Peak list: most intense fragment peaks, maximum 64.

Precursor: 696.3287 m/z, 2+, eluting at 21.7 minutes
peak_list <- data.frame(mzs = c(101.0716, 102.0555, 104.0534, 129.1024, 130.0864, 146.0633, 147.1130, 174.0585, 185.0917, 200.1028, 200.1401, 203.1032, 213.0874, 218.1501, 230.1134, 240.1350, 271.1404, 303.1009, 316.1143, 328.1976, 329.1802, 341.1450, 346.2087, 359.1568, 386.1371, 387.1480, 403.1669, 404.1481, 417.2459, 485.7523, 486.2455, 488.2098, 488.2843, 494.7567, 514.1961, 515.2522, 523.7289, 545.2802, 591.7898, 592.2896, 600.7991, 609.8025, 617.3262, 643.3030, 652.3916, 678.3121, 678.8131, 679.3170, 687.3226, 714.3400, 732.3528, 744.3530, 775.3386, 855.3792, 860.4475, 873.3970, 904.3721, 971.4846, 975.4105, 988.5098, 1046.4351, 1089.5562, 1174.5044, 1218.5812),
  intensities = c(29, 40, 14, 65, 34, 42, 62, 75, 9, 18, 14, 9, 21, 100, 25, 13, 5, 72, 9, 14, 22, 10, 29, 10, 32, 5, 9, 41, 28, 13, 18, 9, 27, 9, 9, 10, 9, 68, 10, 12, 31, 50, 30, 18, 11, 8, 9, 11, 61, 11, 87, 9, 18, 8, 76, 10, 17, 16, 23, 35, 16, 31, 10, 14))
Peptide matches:
1. (ac)-METQKDEAAQAK (confidence 99%)
Chemical formula: C56H94N16O23S; Monoisotopic mass: 1390.6398 Da; Explained intensity: 86%; Observed mass: 1390.643 Da; Residues whose order the peaks leave open: none
Fragment matches: 147.1130 is y1; 218.1501 is y2; 346.2087 is y3; 417.2459 is y4; 488.2843 is y5; 617.3262 is y6; 732.3528 is y7; 860.4475 is y8; 988.5098 is y9; 494.7567 is y9²⁺; 1089.5562 is y10; 545.2802 is y10²⁺; 609.8025 is y11²⁺; 174.0585 is b1; 303.1009 is b2; 404.1481 is b3; 904.3721 is b7; 975.4105 is b8; 488.2098 is b8²⁺; 523.7289 is b9²⁺; 1174.5044 is b10; 129.1024 is y1-H2O; 130.0864 is y1-NH3; 200.1401 is y2-H2O; 328.1976 is y3-H2O; 329.1802 is y3-NH3; 714.3400 is y7-H2O; 971.4846 is y9-NH3; 485.7523 is y9-H2O²⁺; 486.2455 is y9-NH3²⁺; 600.7991 is y11-H2O²⁺; 386.1371 is b3-H2O; 514.1961 is b4-H2O; 146.0633 is a1; 687.3226 is p-H2O²⁺; 200.1028 is AQ internal; 230.1134 is TQ internal; 271.1404 is AAQ internal; 316.1143 is DEA internal; 341.1450 is ETQ-H2O internal; 359.1568 is ETQ internal; 387.1480 is DEAA internal; 101.0716 is immonium Q; 102.0555 is immonium E; 104.0534 is immonium M

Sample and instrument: The biological material was derived from Homo sapiens. Enzyme used for proteolysis: trypsin. Fragmentation: HCD.